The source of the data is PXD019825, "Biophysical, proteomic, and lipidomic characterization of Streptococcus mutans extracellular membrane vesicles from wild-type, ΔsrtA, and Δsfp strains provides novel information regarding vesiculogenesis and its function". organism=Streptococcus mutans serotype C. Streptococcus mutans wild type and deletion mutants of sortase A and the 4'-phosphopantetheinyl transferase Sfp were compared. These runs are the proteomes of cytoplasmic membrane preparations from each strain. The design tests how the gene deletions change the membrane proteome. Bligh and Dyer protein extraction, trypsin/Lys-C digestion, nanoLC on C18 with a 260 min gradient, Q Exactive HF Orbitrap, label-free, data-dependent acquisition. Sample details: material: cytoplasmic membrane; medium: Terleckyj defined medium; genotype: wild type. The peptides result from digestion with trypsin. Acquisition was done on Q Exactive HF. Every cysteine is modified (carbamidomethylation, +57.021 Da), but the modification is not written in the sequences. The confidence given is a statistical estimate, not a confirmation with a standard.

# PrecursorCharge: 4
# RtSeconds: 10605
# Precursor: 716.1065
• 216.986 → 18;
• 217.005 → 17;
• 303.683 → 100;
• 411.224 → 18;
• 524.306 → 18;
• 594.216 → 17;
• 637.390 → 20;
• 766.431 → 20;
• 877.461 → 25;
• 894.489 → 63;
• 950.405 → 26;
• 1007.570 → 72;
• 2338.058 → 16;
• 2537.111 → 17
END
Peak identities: 411.22 (y3 +TYK) | 524.31 (y4 +L) | 637.39 (y5 +I) | 766.43 (y6 +E) | 894.49 (y7 +Q) | 1007.57 (y8 +L) | 594.22 (b5) | 950.41 (b8 +VWA) | 877.46 (y7-NH3)
Candidates, best first:
- FGEMEVWALEAYGASNVLQEILTYK [0.90]
PTMs: none | Calculated mass: 2860.3993 Da | Cleavages seen: 8 of 24 | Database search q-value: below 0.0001 | Taxon: Streptococcus mutans | Observed mass: 2860.397 Da | Residues whose order the peaks leave open: F1-E5, V6-A8, L9-V17, T23-K25